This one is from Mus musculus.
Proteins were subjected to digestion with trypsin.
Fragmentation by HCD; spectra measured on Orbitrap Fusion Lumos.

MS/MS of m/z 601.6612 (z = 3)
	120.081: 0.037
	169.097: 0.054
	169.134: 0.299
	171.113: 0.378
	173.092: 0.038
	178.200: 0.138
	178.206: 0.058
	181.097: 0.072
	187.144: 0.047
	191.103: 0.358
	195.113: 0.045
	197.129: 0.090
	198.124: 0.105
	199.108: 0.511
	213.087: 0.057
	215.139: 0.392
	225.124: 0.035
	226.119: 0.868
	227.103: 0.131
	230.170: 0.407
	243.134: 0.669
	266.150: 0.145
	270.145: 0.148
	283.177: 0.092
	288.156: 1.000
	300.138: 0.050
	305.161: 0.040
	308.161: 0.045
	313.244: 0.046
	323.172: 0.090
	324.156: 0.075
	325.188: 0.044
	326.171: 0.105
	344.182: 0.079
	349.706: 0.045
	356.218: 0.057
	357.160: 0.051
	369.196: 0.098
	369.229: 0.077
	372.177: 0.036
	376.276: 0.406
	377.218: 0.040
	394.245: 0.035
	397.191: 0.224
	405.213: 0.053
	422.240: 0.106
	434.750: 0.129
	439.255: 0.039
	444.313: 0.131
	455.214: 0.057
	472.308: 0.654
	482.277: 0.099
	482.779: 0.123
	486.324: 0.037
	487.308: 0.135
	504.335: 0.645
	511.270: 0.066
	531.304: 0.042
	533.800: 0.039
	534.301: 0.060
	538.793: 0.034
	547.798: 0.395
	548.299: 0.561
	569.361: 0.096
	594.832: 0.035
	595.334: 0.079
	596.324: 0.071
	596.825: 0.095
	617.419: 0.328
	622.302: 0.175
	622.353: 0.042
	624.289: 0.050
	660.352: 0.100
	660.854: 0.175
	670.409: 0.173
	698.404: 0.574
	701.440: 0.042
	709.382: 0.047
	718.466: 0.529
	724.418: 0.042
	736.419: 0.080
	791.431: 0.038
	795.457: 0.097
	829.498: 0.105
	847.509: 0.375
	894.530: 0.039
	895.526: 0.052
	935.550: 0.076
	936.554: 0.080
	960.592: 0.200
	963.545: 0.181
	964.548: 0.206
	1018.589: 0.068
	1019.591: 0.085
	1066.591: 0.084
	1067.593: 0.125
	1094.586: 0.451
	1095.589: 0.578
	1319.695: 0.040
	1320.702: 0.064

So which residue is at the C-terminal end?
Alanine (A).

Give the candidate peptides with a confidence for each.
GGK(tmt)PEPPAMPQPVPTA
How sure: 99%

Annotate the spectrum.
y2-H2O 173.092, y2 191.103, tag ion 230.170, internal PPA 266.150, y3-H2O 270.145, y3 288.156, internal PAM 300.138, internal PQP 323.172, internal PEP 324.156, internal QPV 325.188, b5++ 349.706, internal MPQ 357.160, internal PPAM 397.191, internal PQPV 422.240, a3 444.313, b3 472.308, b8++ 482.277, b9-H2O++ 538.793, b9++ 547.798, b4 569.361, b10++ 596.324, b10++ M+1 596.825, internal PPAMPQ 622.302, b11++ 660.352, a5 670.409, b5 698.404, y7 709.382, b6 795.457, a8 935.550, a8 M+1 936.554, b8 963.545, b8 M+1 964.548, a9 1066.591, b9 1094.586, b9 M+1 1095.589, b11 1319.695, b11 M+1 1320.702

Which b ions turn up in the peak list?
b3, b4, b5, b6, b8, b9, b10 and b11.

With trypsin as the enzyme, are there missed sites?
There are none.

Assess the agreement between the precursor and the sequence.
A theoretical m/z of 601.6606 puts the error at +1.0 ppm.

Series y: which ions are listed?
y2, y3 and y7.